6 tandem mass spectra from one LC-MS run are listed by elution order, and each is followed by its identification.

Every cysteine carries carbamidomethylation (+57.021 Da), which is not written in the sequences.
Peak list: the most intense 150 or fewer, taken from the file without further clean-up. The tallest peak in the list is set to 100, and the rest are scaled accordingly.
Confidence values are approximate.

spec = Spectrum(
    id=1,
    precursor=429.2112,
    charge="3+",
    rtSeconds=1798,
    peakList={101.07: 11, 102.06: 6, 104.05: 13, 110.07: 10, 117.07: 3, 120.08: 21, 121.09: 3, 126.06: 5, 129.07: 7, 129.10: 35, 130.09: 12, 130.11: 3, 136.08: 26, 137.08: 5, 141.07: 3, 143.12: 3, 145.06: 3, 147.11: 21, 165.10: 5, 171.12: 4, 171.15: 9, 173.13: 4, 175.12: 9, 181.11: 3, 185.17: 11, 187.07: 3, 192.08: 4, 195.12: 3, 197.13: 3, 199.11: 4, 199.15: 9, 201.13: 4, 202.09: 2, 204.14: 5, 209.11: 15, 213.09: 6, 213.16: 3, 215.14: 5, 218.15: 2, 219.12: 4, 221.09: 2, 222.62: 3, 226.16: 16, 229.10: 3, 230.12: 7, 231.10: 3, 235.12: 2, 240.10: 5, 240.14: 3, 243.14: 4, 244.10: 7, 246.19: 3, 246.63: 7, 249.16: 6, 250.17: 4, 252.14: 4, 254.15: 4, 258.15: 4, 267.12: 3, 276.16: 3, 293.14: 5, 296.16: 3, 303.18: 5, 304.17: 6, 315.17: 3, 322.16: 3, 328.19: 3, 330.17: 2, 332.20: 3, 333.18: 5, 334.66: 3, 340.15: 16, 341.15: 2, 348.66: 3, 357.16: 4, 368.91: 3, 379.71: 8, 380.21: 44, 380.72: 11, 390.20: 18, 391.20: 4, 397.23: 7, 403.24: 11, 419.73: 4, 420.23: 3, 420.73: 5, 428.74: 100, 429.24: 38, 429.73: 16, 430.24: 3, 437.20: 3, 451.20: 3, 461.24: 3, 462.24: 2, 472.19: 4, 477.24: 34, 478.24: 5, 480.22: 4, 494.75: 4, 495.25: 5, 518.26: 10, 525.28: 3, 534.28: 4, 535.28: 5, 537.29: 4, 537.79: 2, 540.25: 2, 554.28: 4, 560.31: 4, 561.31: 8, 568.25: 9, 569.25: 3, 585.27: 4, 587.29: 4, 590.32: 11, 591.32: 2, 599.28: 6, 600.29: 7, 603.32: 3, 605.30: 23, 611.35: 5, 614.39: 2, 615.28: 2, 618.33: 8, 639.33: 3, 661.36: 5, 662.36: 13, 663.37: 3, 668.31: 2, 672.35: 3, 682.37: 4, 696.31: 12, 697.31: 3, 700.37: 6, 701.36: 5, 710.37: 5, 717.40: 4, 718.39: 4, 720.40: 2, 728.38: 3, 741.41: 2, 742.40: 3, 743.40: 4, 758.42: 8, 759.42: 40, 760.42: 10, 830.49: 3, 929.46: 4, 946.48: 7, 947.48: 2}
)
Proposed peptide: MAHPMQLSGGEK [0.99]
Modifications: none
Calculated monoisotopic mass: 1284.5955 Da
Fragment annotation: imm. Q = 101.07, imm. E = 102.06, imm. M = 104.05, imm. H = 110.07, y1-H2O = 129.10, y1-NH3 = 130.09, y1-H2O isotope = 130.11, y1 = 147.11, int. SGG = 202.09, y5-H2O^2+ = 230.12, int. GGE = 244.10, y2-H2O = 258.15, y2 = 276.16, y3-H2O = 315.17, y3 = 333.18, b3 = 340.15, b3 isotope = 341.15, b6^2+ = 348.66, y4 = 390.20, y4 isotope = 391.20, b4 = 437.20, y5 = 477.24, y5 isotope = 478.24, a5 = 540.25, b5 = 568.25, b5 isotope = 569.25, y6 = 590.32, y6 isotope = 591.32, a6 = 668.31, b6 = 696.31, b6 isotope = 697.31, y7-H2O = 700.37, y7-NH3 = 701.36, y7 = 718.39, y9-NH3 = 929.46, y9 = 946.48, y9 isotope = 947.48

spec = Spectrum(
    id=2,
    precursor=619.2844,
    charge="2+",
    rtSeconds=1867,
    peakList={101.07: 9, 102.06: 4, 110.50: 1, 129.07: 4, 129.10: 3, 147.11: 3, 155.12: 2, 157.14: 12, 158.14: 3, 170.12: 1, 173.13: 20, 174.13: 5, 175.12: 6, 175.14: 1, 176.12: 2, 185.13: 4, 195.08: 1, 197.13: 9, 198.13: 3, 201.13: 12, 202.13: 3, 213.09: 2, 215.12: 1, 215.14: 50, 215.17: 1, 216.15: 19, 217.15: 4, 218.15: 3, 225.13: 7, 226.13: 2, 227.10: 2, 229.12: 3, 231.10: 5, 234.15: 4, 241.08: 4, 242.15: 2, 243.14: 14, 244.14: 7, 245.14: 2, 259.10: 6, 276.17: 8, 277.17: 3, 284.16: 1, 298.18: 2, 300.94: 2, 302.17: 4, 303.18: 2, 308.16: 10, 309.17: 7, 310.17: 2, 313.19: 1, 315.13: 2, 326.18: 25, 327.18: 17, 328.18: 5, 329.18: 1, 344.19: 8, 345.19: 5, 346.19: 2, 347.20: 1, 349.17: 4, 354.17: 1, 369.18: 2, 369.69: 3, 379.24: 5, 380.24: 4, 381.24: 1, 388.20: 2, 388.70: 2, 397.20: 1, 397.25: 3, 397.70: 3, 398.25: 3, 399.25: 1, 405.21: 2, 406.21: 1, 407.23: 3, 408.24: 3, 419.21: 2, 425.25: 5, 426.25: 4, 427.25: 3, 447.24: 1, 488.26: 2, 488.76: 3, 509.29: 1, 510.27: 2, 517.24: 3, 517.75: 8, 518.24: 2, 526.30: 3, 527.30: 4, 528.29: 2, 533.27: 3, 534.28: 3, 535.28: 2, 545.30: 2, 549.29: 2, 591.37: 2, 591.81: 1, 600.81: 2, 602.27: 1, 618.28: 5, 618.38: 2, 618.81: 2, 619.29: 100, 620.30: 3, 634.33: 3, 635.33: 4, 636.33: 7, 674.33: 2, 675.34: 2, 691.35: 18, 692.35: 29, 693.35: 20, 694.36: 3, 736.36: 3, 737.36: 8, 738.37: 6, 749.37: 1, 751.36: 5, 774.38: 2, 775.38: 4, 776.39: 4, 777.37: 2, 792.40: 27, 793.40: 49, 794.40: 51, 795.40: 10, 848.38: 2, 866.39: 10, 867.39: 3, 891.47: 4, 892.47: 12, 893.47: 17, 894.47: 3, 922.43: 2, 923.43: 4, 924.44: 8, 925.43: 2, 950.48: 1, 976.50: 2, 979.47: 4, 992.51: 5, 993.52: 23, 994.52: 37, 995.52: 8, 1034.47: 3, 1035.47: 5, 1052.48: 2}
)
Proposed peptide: EEIDDSSIDSK [0.90]
Modifications: none
Calculated monoisotopic mass: 1236.5358 Da
Source protein: DUF2197 domain-containing protein (CNY62_02300, A0A291KDZ4)
Fragment annotation: a1 = 102.06, y1-H2O = 129.10, y1 = 147.11, a2 = 231.10, y2 = 234.15, b2-H2O = 241.08, b2 = 259.10, a3 = 344.19, y3 = 349.17, b3-H2O = 354.17, y5 = 549.29, y6 = 636.33, y7 = 751.36, y8-H2O = 848.38, y8 = 866.39, y8 isotope = 867.39, y9 = 979.47
Likely co-fragmented peptide: EITVTGTQETR/2 at m/z 617.83, with y1 = 175.12, b2 = 243.14, y2 = 276.17, y3 = 405.21, y4 = 533.27, y5 = 634.33, y6 = 691.35, y7 = 792.40, y8 = 891.47, y9 = 992.51

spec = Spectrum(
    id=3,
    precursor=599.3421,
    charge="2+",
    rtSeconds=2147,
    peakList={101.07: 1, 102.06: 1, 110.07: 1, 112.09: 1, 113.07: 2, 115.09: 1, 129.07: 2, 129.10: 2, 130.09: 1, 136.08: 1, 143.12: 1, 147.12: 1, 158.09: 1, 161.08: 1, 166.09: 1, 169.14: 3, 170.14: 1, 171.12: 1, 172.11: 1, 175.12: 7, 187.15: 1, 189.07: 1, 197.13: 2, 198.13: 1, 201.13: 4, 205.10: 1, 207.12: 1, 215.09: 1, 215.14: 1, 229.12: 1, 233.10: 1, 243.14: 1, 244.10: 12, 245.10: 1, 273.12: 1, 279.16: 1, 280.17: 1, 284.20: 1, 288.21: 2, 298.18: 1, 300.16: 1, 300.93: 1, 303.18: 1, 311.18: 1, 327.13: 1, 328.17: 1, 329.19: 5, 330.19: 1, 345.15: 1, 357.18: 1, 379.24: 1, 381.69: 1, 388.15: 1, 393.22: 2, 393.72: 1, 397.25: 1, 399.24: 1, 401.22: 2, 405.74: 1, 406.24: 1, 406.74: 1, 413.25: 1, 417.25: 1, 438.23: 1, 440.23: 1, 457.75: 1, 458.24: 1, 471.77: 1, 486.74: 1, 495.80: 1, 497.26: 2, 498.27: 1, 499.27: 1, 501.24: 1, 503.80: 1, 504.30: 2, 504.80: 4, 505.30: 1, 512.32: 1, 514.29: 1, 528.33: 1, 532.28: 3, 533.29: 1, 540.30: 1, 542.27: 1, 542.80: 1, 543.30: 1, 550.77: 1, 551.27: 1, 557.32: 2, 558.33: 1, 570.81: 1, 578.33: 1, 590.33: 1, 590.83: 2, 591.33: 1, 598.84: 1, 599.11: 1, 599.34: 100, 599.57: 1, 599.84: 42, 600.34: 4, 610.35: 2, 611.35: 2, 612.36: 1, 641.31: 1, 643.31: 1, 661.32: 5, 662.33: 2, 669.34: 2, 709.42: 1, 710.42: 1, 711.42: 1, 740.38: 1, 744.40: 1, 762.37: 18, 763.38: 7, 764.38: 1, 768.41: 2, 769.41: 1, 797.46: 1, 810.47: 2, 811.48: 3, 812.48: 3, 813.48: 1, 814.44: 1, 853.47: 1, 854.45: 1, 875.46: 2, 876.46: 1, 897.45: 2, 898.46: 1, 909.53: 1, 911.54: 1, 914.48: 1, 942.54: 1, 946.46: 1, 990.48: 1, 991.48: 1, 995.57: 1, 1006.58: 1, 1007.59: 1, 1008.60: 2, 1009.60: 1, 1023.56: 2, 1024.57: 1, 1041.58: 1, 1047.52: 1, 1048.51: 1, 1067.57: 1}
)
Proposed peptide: LGIEVERPER [0.99]
Modifications: none
Calculated monoisotopic mass: 1196.6513 Da
Source protein: tRNA pseudouridine synthase B (truB, A0A2X0QRZ1)
Fragment annotation: imm. E = 102.06, imm. R-NH3 = 112.09, a2 = 143.12, y1-NH3 = 158.09, b2 = 171.12, y1 = 175.12, b3 = 284.20, int. GIE = 300.16, y6^2+ = 393.22, y6^2+ isotope = 393.72, b7^2+ = 399.24, y3 = 401.22, b4 = 413.25, y7^2+ = 457.75, b5 = 512.32, y8^2+ = 514.29, y4-NH3 = 540.30, y9^2+ = 542.80, y9^2+ isotope = 543.30, y4 = 557.32, precursor-H2O^2+ = 590.33, precursor-NH3^2+ = 590.83, precursor-NH3^2+ isotope = 591.33, precursor^2+ = 599.34, precursor^2+ isotope = 599.84, precursor^2+ 2nd isotope = 600.34, y5-NH3 = 669.34, y6-NH3 = 768.41, y6-NH3 isotope = 769.41, b7 = 797.46, y7-NH3 = 897.45, y7-NH3 isotope = 898.46, y7 = 914.48, a9 = 995.57, b9 = 1023.56, b9 isotope = 1024.57, y9-NH3 = 1067.57
Likely co-fragmented peptide: GMPVTVIGHQR/2 at m/z 597.83, with b2 = 189.07, y2 = 303.18, y4 = 497.26, y5 = 610.35, y6 = 709.42, y7 = 810.47, y8 = 909.53

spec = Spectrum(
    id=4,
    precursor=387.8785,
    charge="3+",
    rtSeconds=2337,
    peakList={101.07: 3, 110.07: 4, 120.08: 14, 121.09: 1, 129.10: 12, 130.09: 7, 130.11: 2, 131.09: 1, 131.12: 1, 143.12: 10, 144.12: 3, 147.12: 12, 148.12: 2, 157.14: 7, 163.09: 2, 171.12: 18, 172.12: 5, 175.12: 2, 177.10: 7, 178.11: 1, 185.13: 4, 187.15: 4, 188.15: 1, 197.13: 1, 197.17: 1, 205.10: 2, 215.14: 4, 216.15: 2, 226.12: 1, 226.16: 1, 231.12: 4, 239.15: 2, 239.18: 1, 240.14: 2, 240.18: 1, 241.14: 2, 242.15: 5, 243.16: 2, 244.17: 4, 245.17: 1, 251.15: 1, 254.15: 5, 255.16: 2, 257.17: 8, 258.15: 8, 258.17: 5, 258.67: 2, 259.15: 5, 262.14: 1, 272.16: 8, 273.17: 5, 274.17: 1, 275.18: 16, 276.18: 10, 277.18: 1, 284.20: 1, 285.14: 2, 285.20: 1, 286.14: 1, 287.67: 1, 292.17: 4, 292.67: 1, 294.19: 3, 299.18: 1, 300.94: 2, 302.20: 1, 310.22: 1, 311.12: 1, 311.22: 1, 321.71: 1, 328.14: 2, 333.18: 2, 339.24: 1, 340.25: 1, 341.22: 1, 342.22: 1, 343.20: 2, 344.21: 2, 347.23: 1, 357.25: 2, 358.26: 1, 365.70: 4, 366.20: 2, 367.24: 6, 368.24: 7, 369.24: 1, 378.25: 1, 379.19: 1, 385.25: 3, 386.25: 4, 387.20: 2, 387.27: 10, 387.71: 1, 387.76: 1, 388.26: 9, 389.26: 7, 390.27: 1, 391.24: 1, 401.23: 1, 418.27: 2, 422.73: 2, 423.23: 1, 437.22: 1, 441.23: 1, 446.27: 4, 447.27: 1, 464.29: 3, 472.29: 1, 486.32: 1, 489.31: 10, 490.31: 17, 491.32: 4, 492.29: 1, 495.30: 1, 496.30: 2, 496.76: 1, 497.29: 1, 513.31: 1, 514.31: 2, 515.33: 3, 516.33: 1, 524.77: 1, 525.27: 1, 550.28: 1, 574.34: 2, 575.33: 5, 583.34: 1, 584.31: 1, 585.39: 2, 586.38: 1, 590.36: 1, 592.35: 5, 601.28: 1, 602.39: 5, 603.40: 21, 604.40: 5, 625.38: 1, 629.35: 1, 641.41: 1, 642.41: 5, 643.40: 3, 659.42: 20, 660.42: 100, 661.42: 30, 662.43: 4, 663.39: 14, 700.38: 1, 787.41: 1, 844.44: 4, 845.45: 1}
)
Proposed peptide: LGFGSAHTFPK [0.99]
Modifications: none
Calculated monoisotopic mass: 1160.5978 Da
Fragment annotation: imm. H = 110.07, imm. F = 120.08, imm. F isotope = 121.09, y1-H2O = 129.10, y1-NH3 = 130.09, y1-H2O isotope = 130.11, y1-NH3 isotope = 131.09, a2 = 143.12, a2 isotope = 144.12, y1 = 147.12, y1 isotope = 148.12, b2 = 171.12, b2 isotope = 172.12, y2-H2O = 226.16, y2 = 244.17, y2 isotope = 245.17, y3 = 391.24, y8^2+ = 422.73, y8^2+ isotope = 423.23, y4 = 492.29, y10^2+ = 524.77, y10^2+ isotope = 525.27, y5 = 629.35, y8 = 844.44, y8 isotope = 845.45

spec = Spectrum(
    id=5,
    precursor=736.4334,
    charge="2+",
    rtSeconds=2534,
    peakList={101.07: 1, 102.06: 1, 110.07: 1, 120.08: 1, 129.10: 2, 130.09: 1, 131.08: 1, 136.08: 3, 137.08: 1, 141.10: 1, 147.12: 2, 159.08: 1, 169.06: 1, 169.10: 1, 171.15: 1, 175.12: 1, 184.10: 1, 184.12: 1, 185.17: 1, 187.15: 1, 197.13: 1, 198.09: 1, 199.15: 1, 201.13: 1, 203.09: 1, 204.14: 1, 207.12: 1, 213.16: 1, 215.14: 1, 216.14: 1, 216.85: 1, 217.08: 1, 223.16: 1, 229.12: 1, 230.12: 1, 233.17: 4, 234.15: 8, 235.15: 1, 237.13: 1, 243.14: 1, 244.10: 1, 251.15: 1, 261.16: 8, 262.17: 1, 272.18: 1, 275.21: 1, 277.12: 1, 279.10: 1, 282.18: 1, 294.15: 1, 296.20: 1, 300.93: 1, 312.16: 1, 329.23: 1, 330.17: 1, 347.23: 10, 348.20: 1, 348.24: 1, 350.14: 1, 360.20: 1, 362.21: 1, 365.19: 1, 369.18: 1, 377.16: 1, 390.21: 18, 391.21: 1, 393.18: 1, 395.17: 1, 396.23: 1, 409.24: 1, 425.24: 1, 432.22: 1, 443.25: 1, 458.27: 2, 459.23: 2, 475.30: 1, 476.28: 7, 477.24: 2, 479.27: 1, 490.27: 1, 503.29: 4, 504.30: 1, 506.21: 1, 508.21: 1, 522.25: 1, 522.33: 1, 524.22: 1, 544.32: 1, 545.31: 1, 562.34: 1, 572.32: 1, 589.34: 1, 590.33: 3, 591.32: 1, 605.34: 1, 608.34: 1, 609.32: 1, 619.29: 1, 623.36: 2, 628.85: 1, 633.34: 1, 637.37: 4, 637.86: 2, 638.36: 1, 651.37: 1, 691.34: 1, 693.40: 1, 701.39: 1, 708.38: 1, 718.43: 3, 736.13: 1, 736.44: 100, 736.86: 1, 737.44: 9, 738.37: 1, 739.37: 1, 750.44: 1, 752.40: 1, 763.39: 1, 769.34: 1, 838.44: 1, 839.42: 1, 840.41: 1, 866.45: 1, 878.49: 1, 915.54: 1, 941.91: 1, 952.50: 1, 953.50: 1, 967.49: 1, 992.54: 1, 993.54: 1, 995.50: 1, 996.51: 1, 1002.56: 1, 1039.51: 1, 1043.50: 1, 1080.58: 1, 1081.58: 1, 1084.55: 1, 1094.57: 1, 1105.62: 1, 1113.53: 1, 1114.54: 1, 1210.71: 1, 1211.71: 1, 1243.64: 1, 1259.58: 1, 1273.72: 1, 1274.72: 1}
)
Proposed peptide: VVPAINQVELHPR [0.90]
Modifications: none
Calculated monoisotopic mass: 1470.8307 Da
Source protein: Aldo/keto reductase (pgoN, A0A1D2LJN4)
Fragment annotation: imm. Q = 101.07, imm. E = 102.06, imm. H = 110.07, a2 = 171.15, y1 = 175.12, b2 = 199.15, y2 = 272.18, b3 = 296.20, y3 = 409.24, y4 = 522.33, y11-NH3^2+ = 628.85, y5 = 651.37, precursor^2+ = 736.44, y6 = 750.44, y7 = 878.49, y8 = 992.54, y8 isotope = 993.54, y9 = 1105.62, y11 = 1273.72, y11 isotope = 1274.72
Likely co-fragmented peptide: LTYVENYVGQTGK/2 at m/z 736.39, with y1 = 147.12, y2 = 204.14, b2 = 215.14, y5 = 490.27, y6 = 589.34, y7 = 752.40, y8 = 866.45, y9 = 995.50, y10 = 1094.57

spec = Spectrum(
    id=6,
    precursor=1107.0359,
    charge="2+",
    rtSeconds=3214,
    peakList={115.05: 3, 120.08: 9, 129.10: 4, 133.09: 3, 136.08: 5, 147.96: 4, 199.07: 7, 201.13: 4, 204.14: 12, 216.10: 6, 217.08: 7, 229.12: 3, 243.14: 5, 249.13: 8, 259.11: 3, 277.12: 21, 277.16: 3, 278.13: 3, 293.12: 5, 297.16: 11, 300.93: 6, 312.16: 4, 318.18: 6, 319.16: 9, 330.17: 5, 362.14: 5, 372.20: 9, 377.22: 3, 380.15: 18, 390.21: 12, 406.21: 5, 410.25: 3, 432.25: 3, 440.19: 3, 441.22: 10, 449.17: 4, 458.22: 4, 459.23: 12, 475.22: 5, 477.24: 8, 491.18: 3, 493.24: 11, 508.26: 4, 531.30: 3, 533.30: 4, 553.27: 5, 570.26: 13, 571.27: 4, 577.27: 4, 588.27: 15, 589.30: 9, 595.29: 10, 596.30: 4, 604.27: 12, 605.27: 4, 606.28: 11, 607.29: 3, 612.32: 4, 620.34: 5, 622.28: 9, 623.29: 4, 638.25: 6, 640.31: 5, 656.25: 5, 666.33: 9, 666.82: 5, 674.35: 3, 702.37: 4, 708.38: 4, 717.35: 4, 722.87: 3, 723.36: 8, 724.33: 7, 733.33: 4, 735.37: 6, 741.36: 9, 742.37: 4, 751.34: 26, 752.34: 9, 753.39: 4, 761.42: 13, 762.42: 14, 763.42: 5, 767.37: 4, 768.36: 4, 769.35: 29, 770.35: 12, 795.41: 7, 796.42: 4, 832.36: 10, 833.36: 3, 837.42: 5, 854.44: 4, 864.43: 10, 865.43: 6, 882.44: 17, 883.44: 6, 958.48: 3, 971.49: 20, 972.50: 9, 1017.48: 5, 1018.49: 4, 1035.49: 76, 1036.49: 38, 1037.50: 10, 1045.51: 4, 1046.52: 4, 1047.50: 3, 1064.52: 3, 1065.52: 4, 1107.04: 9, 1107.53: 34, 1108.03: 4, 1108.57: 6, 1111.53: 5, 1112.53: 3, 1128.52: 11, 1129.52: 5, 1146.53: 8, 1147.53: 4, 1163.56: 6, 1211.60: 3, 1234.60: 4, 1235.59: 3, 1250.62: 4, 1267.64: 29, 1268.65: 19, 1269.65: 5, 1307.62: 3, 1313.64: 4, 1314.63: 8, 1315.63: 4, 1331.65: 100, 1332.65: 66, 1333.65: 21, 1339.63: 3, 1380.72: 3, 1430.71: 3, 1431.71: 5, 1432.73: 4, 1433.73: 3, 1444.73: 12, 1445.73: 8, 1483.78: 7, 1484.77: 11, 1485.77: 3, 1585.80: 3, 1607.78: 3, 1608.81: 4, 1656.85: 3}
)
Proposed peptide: EFLSEYLPAQPGNM[+15.9949]STLDGK [0.90]
Modifications: oxidation on M14
Calculated monoisotopic mass: 2212.0358 Da
Source protein: tRNA-specific 2-thiouridylase MnmA (mnmA, A0A1D2KJ03)
Fragment annotation: imm. F = 120.08, y1-H2O = 129.10, imm. Y = 136.08, int. SE-H2O = 199.07, int. LS = 201.13, y2 = 204.14, int. SE = 217.08, int. LD = 229.12, a2 = 249.13, b2-H2O = 259.11, b2 = 277.12, int. YL = 277.16, b2 isotope = 278.13, int. EY = 293.12, int. PAQ = 297.16, int. LSE-H2O = 312.16, y3 = 319.16, int. LSE = 330.17, int. SEY-H2O = 362.14, b3-H2O = 372.20, int. SEY = 380.15, b3 = 390.21, int. LPAQ = 410.25, y4 = 432.25, b4-H2O = 459.23, b4 = 477.24, int. LSEY = 493.24, y5 = 533.30, b5-H2O = 588.27, b5 = 606.28, b5 isotope = 607.29, y6 = 620.34, y13^2+ = 666.33, y14^2+ = 722.87, a6 = 741.36, a6 isotope = 742.37, b6-H2O = 751.34, b6-H2O isotope = 752.34, y7 = 767.37, b6 = 769.35, b6 isotope = 770.35, a7 = 854.44, b7-H2O = 864.43, b7-H2O isotope = 865.43, b7 = 882.44, b7 isotope = 883.44, y10-CH4SO = 971.49, y10-CH4SO isotope = 972.50, y10-H2O = 1017.48, y10-H2O isotope = 1018.49, y10 = 1035.49, y10 isotope = 1036.49, y10 2nd isotope = 1037.50, precursor^2+ = 1107.04, y11-NH3 = 1146.53, y11-NH3 isotope = 1147.53, y11 = 1163.56, y13-CH4SO = 1267.64, y13-CH4SO isotope = 1268.65, y13-CH4SO 2nd isotope = 1269.65, y13-H2O = 1313.64, y13-NH3 = 1314.63, y13-NH3 isotope = 1315.63, y13 = 1331.65, y13 isotope = 1332.65, y13 2nd isotope = 1333.65, y14 = 1444.73, y14 isotope = 1445.73, y15 = 1607.78

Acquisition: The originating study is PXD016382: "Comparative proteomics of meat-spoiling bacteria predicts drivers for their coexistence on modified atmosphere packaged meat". Sample details: material: bacterial cells; medium: meat simulation medium; time: exponential growth phase. Proteolysis was carried out with trypsin. Setup: Q Exactive HF-X, HCD.